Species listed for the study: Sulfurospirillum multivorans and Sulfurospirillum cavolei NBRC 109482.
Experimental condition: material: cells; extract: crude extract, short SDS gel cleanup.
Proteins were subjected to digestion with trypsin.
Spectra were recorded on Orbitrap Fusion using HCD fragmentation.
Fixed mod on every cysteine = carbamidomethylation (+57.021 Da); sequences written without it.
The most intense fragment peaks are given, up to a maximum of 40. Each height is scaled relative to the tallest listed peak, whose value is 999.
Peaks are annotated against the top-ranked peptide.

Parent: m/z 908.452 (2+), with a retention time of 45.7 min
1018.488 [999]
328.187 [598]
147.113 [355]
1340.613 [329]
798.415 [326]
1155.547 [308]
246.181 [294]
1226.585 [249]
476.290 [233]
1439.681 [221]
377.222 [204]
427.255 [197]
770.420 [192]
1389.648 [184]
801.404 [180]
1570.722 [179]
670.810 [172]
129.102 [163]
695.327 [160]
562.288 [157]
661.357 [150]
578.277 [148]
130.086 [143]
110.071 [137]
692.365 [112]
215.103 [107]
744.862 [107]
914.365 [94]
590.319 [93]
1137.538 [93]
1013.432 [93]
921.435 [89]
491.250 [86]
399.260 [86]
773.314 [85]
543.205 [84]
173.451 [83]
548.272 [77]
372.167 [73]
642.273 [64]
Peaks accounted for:
ion	m/z
y1	147.113
y2	246.181
y3	377.222
y4	476.290
y6	692.365
y8	921.435
y9	1018.488
y10	1155.547
y10^2	578.277
y11	1226.585
y12	1389.648
y12^2	695.327
y13^2	744.862
y14^2	801.404
b2	215.103
b3	328.187
b4	427.255
b5	590.319
b6	661.357
b7	798.415
b12	1340.613
b12^2	670.810
b13	1439.681
b14	1570.722
y1-H2O	129.102
y1-NH3	130.086
y10-H2O	1137.538
a4	399.260
a7	770.420
internal YAH	372.167
internal DIVY	491.250
internal PNDTD	543.205
internal PNDTDV	642.273
imm(H)	110.071
Potential peptides: {"VDIVYAHPNDTDVMVK": "99%"}
Modified residues: none
Elemental formula: C80H126N20O26S
Calculated monoisotopic mass: 1814.8873 Da
Matched intensity: 92%
Cleavages seen: 12 of 15
From protein: L-asparagine amidohydrolase (ansA, A0AA86AQI4)
Location: 236-251
Stretches of unproven order: V1-D2, N9-D10, T11-D12